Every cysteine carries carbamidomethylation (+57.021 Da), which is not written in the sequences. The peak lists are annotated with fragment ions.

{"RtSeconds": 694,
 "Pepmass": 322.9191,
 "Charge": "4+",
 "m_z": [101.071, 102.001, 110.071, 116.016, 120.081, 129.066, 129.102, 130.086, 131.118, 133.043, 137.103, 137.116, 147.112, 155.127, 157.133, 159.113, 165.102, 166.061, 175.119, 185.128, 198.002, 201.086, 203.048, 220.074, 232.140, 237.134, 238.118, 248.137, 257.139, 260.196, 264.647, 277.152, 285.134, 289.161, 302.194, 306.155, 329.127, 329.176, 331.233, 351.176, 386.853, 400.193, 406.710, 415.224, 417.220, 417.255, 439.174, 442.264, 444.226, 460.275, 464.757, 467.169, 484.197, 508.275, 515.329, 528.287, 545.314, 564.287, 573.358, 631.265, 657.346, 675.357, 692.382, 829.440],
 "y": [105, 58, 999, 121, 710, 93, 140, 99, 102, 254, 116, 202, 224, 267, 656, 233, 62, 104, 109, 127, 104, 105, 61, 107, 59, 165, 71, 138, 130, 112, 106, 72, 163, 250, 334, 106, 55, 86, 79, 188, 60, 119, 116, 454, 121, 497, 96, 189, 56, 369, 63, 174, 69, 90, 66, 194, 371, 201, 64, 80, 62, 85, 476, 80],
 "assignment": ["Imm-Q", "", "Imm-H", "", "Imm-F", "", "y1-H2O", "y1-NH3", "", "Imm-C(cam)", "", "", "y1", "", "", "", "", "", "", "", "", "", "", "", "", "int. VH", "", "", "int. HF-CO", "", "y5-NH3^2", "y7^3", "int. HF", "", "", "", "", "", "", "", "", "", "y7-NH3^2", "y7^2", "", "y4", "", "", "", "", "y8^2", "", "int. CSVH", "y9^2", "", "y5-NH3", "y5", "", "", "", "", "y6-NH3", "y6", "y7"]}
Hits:
- LCSVHFQGGRK (very high)
Monoisotopic mass: 1287.6506 Da
Mass error: -2.6 ppm
Source protein: THAP domain-containing protein 11 (THAP11, Q96EK4)
Taxon: Homo sapiens
Precursor neutral mass: 1287.647 Da
Order taken from the database: L1-C2, G8-R10

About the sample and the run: This sample is of Homo sapiens origin. Sample conditions: strain: HEK293; material: cells; extract: total proteome; method: SILAC labelling; fraction: 01. Proteins were subjected to digestion with trypsin. Peptide fragmentation: HCD.